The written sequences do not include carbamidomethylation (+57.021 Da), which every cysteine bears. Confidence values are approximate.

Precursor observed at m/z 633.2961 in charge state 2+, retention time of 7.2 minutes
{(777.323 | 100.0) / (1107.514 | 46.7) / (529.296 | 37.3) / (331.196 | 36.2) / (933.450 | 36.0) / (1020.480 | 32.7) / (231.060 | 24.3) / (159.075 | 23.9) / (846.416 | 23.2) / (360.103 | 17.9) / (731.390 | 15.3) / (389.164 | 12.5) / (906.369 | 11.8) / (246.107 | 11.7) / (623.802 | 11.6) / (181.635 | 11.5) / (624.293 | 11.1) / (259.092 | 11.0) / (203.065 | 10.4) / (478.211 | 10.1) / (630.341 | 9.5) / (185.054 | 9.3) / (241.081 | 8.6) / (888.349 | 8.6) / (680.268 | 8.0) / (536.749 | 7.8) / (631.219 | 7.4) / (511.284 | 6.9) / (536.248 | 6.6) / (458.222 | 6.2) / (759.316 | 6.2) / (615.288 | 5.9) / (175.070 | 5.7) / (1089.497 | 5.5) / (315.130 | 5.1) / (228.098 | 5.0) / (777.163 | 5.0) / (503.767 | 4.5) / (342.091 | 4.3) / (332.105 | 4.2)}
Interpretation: SASSSDTTPTPSK
Assignment confidence: 0.99
Monoisotopic mass: 1264.5783 Da
Error: -0.5 ppm
Explained intensity: 54%
Cleavages seen: 8 of 12
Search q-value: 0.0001
Protein's organism: Saccharomyces cerevisiae
Neutral mass: 1264.578 Da
Order not shown by the fragments: S1-A2, P9-T10, P11-K13
Annotated peaks:
{(777.323 | 100.0) [unassigned] / (1107.514 | 46.7) [y(11)] / (529.296 | 37.3) [y(5)] / (331.196 | 36.2) [y(3)] / (933.450 | 36.0) [y(9)] / (1020.480 | 32.7) [y(10)] / (231.060 | 24.3) [unassigned] / (159.075 | 23.9) [b(2)] / (846.416 | 23.2) [y(8)] / (360.103 | 17.9) [unassigned] / (731.390 | 15.3) [y(7)] / (389.164 | 12.5) [unassigned] / (906.369 | 11.8) [unassigned] / (246.107 | 11.7) [b(3)] / (623.802 | 11.6) [unassigned] / (181.635 | 11.5) [unassigned] / (624.293 | 11.1) [precursor-H2O++] / (259.092 | 11.0) [unassigned] / (203.065 | 10.4) [int SD] / (478.211 | 10.1) [unassigned] / (630.341 | 9.5) [y(6)] / (185.054 | 9.3) [int SD-H2O] / (241.081 | 8.6) [unassigned] / (888.349 | 8.6) [unassigned] / (680.268 | 8.0) [unassigned] / (536.749 | 7.8) [unassigned] / (631.219 | 7.4) [unassigned] / (511.284 | 6.9) [y(5)-H2O] / (536.248 | 6.6) [unassigned] / (458.222 | 6.2) [y(9)-H2O++] / (759.316 | 6.2) [unassigned] / (615.288 | 5.9) [unassigned] / (175.070 | 5.7) [int SS] / (1089.497 | 5.5) [y(11)-H2O] / (315.130 | 5.1) [b(4)-H2O] / (228.098 | 5.0) [b(3)-H2O] / (777.163 | 5.0) [unassigned] / (503.767 | 4.5) [unassigned] / (342.091 | 4.3) [unassigned] / (332.105 | 4.2) [unassigned]}

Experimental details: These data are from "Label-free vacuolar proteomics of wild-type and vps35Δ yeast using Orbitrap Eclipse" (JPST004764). The sample under study is from Saccharomyces cerevisiae. Experimental condition: strain: BY4741; material: isolated vacuoles; genotype: vps35 deletion; time: stationary phase. The proteins were cleaved with trypsin. For these measurements the instrument was Orbitrap Eclipse and fragmentation was done by HCD.